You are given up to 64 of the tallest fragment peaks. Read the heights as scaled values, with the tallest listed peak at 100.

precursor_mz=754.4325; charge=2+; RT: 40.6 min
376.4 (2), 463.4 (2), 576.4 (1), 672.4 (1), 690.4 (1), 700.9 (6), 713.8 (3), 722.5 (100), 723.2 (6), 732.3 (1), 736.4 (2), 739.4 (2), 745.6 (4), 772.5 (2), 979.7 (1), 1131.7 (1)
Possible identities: {"(tmt)-M(ox)ANSSPVLSK(tmt)": "fairly high, 90%"}
Mods: a TMT 6/10/11-plex tag on the N-terminus, oxidation on M1 and a TMT 6/10/11-plex tag on K10 | Chemical formula: C59[13C]8H116N14[15N]2O20S | Error: +1.5 ppm | Matched intensity: 9% | Bond coverage: 4 of 9 | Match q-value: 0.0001 | Organism: Homo sapiens | Precursor neutral mass: 1506.850 Da | Order not shown by the fragments: M1-S5, P6-V7
Matched peaks: 376.4 (y1), 463.4 (y2), 576.4 (y3), 736.4 (b5), 745.6 (parent-18(2+)), 772.5 (y5)

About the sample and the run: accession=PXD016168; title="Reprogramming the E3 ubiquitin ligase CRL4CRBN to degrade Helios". Biological source: Homo sapiens. Sample details: run type: fraction series; strain: Jurkat; material: cells; health: T-cell acute lymphoblastic leukemia cell line; time: 4 hours; tmt channels: vehicle (DMSO) x3, ALV1 1 µM, ALV2 1 µM; fraction: 8. The proteins had been digested by trypsin. Acquisition: CID on Orbitrap Fusion Lumos. Low-resolution MS/MS; allow 0.5 m/z on fragment masses.